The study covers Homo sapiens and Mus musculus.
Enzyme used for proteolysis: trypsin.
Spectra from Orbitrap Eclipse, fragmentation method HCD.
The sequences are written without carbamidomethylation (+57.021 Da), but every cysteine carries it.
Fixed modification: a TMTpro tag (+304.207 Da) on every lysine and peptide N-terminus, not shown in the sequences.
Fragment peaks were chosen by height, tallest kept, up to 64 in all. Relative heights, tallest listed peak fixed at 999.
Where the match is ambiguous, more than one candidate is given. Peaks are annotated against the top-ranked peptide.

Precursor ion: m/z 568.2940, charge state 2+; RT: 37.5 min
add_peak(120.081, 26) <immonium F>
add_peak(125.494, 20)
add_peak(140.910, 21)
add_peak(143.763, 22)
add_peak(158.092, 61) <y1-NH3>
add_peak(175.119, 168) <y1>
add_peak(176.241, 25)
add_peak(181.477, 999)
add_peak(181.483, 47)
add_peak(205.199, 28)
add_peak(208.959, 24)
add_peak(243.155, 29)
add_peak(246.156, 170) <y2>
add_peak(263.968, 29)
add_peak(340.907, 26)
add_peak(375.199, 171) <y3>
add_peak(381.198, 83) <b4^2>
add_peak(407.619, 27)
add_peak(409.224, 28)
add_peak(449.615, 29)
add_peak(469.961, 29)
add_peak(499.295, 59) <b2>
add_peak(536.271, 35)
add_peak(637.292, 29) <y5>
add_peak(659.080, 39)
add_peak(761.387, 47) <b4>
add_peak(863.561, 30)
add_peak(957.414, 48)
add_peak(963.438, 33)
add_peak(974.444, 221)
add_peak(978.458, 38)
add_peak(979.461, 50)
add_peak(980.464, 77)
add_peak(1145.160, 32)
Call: GHFDEAR
Confidence in the match: 90%
Error: -0.7 ppm
Cleavages seen: 4 of 6
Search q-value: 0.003
Protein: Tetratricopeptide repeat protein 7B (Ttc7b, E9Q6P5)
Position in protein: 744-750
Protein's organism: Mus musculus
Residues whose order the peaks leave open: G1-H2, F3-D4